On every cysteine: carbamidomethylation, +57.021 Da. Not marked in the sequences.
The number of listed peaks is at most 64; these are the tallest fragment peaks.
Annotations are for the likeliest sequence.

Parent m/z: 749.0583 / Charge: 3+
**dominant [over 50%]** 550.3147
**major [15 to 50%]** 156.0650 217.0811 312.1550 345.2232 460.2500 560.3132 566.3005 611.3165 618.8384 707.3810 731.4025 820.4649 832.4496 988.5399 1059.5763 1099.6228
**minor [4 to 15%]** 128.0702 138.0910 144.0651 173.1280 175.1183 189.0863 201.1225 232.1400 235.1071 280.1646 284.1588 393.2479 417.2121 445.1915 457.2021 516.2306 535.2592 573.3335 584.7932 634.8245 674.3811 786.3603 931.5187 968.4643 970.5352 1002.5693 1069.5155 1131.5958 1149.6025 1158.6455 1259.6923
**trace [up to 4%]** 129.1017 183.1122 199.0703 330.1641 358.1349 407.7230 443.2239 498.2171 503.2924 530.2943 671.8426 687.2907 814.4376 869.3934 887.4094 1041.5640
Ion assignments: internal-VT-CO = 173.1280, y1+ = 175.1183, internal-VT-H2O = 183.1122, a2+ = 189.0863, b2-H2O+ = 199.0703, internal-VT = 201.1225, b2+ = 217.0811, b3-H2O+ = 312.1550, b3+ = 330.1641, y3+ = 345.2232, internal-DAGN = 358.1349, y8-H2O++ = 407.7230, y4-NH3+ = 443.2239, b4+ = 445.1915, y4+ = 460.2500, b5-H2O+ = 498.2171, b5+ = 516.2306, y11++ = 530.2943, y5+ = 573.3335, y6+ = 674.3811, b7+ = 687.2907, y7+ = 731.4025, b8+ = 786.3603, y8-H2O+ = 814.4376, y8+ = 832.4496, b9-H2O+ = 869.3934, b9+ = 887.4094, y9+ = 931.5187, b10-H2O+ = 968.4643, y10-H2O+ = 970.5352, y10+ = 988.5399, y11-H2O+ = 1041.5640, y11+ = 1059.5763, b11-H2O+ = 1069.5155, y12+ = 1158.6455, y13+ = 1259.6923
Likeliest peptide: DTIDAGNVTVTVAGVTGTLN(deam)GIR (near certain, 99%)
Mods: deamidation on N20
Molecular formula: C94H161N27O36
Monoisotopic mass: 2244.1598 Da
Precursor mass error: -3.0 ppm
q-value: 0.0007
Protein match: Uncharacterized protein (NVIE_016740, A0A060HS03)
Protein positions: 362-384
Residues whose order the peaks leave open: D1-T2, G6-N7, G21-I22

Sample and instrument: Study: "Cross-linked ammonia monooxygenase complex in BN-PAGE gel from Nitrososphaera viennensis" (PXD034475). The sample under study is from Nitrososphaera viennensis EN76. Conditions of this sample: strain: EN76; material: membrane protein complex (ammonia monooxygenase band); treatment: DSSO cross-linking; medium: freshwater medium with ammonium chloride and pyruvate, continuous culture; extract: DDM membrane extract, BN-PAGE band 7. The enzyme used for digestion was trypsin. For these measurements the instrument was Q Exactive HF and fragmentation was done by HCD.